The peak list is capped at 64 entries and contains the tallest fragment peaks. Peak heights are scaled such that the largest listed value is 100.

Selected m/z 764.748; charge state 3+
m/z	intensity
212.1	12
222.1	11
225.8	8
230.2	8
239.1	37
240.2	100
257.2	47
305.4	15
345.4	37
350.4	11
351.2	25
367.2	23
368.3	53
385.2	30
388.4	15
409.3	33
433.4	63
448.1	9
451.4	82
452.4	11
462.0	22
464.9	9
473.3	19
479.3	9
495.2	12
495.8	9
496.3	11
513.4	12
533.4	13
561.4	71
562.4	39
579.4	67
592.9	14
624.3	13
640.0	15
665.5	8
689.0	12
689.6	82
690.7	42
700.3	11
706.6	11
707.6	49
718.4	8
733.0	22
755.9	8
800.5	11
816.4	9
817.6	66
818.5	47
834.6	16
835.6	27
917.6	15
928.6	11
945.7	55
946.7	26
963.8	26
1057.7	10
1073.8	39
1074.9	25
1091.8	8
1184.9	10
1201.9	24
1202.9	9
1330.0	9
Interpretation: (+304.21)-QQQQQQQQQQQQK(+304.21) - 0.99
Calculated mass: 2291.2227 Da; Share of listed intensity explained: 47%; Bond coverage: 11 of 12; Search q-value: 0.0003; Protein match: DENN domain-containing protein 4B (Dennd4b, Q3U1Y4); Position in protein: 896-908; Organism: Mus musculus; Observed mass: 2291.222 Da
Peak labels:
451.4: y1+
579.4: y2+
707.6: y3+
835.6: y4+
963.8: y5+
1091.8: y6+
433.4: b1+
561.4: b2+
817.6: b4+
945.7: b5+
1073.8: b6+
1201.9: b7+
1330.0: b8+
665.5: b8++
800.5: b4-NH3+
928.6: b5-NH3+
533.4: a2+
689.6: b3+ or y3-H2O+
452.4: y1+ iso1
946.7: b5+ iso1
1074.9: b6+ iso1
1202.9: b7+ iso1

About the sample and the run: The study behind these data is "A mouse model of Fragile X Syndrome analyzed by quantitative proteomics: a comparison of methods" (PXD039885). Sample from Mus musculus. Recorded for this sample: material: cerebellum; tmt mix: wild type and Fmr1 knockout. The digestion used trypsin. Acquisition: HCD on Orbitrap Eclipse. Fragment tolerance: 0.5 m/z.